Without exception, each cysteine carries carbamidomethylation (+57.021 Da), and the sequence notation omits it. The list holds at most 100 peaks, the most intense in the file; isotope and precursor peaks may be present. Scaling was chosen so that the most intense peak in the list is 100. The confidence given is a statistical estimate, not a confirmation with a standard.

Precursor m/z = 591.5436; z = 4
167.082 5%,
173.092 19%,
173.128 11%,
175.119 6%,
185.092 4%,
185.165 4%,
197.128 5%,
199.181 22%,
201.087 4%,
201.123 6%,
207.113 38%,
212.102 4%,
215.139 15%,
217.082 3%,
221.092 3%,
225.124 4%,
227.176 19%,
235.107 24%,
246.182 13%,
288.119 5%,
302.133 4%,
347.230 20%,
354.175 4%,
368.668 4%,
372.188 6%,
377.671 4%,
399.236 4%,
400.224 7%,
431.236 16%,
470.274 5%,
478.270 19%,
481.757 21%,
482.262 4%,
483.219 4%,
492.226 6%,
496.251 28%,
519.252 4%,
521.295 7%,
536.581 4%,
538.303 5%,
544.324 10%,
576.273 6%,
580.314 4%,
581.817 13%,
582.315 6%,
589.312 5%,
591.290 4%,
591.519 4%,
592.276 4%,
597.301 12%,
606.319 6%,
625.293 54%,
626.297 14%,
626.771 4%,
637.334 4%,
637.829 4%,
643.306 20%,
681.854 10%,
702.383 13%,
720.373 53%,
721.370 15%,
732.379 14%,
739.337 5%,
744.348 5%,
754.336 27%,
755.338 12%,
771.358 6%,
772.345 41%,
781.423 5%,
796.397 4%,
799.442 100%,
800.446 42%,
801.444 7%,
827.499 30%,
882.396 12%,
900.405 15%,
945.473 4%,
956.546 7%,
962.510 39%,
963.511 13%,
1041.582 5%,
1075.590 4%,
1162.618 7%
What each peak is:
625.293 → b5-H2O
720.373 → y6
772.345 → b6
962.510 → y7
496.251 → b4-H2O
754.336 → b6-H2O
481.757 → y7²⁺
347.230 → y3
643.306 → b5
173.092 → int(TA)
478.270 → y4
721.370 → y6+i
900.405 → b7
215.139 → a2
626.297 → b5-H2O+i
732.379 → y12²⁺
246.182 → y2
963.511 → y7+i
581.817 → y9²⁺
755.338 → b6-H2O+i
882.396 → b7-H2O
173.128 → int(SI-CO)
681.854 → y11²⁺
1162.618 → y9
201.123 → int(SI)
492.226 → b8-H2O²⁺
582.315 → y9²⁺+i
606.319 → y5
744.348 → a6
538.303 → y8²⁺
288.119 → int(AES)
470.274 → int(IK(gg)N)
637.334 → y10-H2O²⁺
201.087 → int(AE)
1075.590 → y8
945.473 → y7-NH3
796.397 → y13²⁺
482.262 → y7²⁺+i
399.236 → b3
225.124 → b2-H2O
302.133 → int(TAE)
377.671 → b6-H2O²⁺
217.082 → int(ES)
Putative IDs:
1) ELRDEEQTAESIK(gg)NQMTVK, very strong
PTMs: a diglycine remnant of ubiquitin on K13
Elemental formula: C96H163N29O38S
Theoretical neutral mass: 2362.1435 Da
Mass error: +0.8 ppm
Protein match: DNA replication licensing factor MCM6 (Mcm6, P97311)
Location: 314-332
Neutral mass: 2362.145 Da

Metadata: The sample analysed here came from Mus musculus. Sample details: material: macrophages; treatment: vehicle (PBS); extract: K-ε-GG ubiquitin remnant peptide enrichment. The digestion used trypsin. MS instrument: Q Exactive | fragmentation: HCD.